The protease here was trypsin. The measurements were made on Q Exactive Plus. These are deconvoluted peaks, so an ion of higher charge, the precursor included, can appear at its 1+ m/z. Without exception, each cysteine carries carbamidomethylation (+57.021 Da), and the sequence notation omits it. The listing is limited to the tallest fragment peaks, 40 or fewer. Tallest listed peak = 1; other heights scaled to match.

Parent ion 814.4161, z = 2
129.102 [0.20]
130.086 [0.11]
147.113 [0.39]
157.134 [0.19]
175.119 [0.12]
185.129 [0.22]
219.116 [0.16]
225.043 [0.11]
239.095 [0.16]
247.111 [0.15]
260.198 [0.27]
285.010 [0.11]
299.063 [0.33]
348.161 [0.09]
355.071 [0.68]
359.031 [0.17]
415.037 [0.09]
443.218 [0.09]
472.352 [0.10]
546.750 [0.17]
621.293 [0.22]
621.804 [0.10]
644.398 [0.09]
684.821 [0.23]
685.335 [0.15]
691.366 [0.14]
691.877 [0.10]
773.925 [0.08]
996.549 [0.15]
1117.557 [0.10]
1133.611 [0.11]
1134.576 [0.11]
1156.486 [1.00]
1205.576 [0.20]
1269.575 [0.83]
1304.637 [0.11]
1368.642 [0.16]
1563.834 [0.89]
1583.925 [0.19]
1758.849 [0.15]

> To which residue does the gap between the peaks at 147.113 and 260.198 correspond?
Spacing 113.085 -> leucine or isoleucine (L/I), residue mass 113.084.

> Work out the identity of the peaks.
147.113 -> y1 +K | 260.198 -> y2 +I | 472.352 -> y4 +IV | 644.398 -> y6 +GD | 996.549 -> y9 +TNH | 1133.611 -> y10 +H | 691.366 -> y12++ +TF | 247.111 -> b2 +M(+15.99)V | 348.161 -> b3 +T | 1156.486 -> b10 | 1269.575 -> b11 +I | 1368.642 -> b12 +V | 684.821 -> b12++ | 129.102 -> y1-H2O | 130.086 -> y1-NH3 | 1205.576 -> b11-CH4SO | 1304.637 -> b12-CH4SO | 219.116 -> a2

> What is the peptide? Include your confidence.
M(+15.99)VTFHTNHGDIVIK, high, 99%

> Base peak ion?
m/z 1156.486 is assigned as b10, that is, the first 10 residues (MVTFHTNHGD), charge 1+.

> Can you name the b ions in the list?
b2, b3, b10, b11 and b12.

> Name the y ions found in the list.
y1, y2, y4, y6, y9, y10 and y12.